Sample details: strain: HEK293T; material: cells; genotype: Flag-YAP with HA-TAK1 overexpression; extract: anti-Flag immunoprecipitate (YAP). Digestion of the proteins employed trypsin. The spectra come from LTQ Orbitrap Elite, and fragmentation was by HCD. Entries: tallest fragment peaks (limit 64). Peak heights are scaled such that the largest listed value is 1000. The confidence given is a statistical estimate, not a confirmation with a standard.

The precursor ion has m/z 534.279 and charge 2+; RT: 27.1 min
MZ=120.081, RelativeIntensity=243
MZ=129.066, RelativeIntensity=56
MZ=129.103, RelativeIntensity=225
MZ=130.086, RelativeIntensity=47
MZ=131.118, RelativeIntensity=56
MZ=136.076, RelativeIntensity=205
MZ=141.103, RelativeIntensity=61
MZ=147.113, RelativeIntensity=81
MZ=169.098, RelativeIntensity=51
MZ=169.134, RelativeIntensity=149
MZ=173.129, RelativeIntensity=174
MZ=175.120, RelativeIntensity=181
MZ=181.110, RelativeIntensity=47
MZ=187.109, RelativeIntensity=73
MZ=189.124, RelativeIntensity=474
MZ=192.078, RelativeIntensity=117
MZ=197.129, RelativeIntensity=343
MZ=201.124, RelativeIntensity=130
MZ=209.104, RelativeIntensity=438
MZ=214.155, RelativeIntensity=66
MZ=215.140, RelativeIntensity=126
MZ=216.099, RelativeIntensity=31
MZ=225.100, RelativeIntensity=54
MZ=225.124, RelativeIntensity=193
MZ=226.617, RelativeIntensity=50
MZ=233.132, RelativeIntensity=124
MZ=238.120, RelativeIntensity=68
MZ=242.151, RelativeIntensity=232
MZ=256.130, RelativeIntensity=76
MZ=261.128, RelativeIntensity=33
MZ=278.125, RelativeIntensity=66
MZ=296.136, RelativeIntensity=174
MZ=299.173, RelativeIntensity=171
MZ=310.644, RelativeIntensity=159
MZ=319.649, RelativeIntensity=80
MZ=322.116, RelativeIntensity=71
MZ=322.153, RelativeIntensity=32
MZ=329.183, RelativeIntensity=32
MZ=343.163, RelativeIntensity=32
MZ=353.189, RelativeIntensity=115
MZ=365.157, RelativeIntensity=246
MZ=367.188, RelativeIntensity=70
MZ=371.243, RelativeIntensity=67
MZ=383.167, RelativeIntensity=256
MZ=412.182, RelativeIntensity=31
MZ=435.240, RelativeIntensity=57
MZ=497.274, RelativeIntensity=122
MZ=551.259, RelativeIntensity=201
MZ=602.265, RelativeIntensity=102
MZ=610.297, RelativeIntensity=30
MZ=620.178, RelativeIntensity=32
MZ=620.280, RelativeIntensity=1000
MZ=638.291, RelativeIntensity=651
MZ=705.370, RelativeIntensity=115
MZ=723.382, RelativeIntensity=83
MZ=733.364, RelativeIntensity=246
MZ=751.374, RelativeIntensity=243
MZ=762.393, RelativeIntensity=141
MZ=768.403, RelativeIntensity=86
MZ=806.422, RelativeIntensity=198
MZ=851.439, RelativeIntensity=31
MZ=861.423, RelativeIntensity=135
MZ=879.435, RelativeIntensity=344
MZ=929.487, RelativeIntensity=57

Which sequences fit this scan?
AHSSPASLQLG, probability 0.99

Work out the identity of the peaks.
- 141.103: int. PA-CO
- 169.098: int. PA
- 173.129: int. SL-CO
- 181.110: a(2)
- 189.124: y(2)
- 201.124: int. SL
- 209.104: b(2)
- 214.155: int. LQ-CO
- 225.100: int. HS
- 238.120: int. SPA-H2O
- 242.151: int. LQ
- 256.130: int. SPA
- 278.125: b(3)-H2O
- 296.136: b(3)
- 299.173: y(3)-H2O
- 310.644: b(7)-H2O++
- 319.649: b(7)++
- 329.183: int. SLQ
- 343.163: int. SSPA
- 365.157: b(4)-H2O
- 367.188: b(8)-H2O++
- 383.167: b(4)
- 497.274: int. PASLQ
- 551.259: b(6)
- 610.297: a(7)
- 620.280: b(7)-H2O
- 638.291: b(7)
- 723.382: a(8)
- 733.364: b(8)-H2O
- 751.374: b(8)
- 851.439: a(9)
- 861.423: b(9)-H2O
- 879.435: b(9)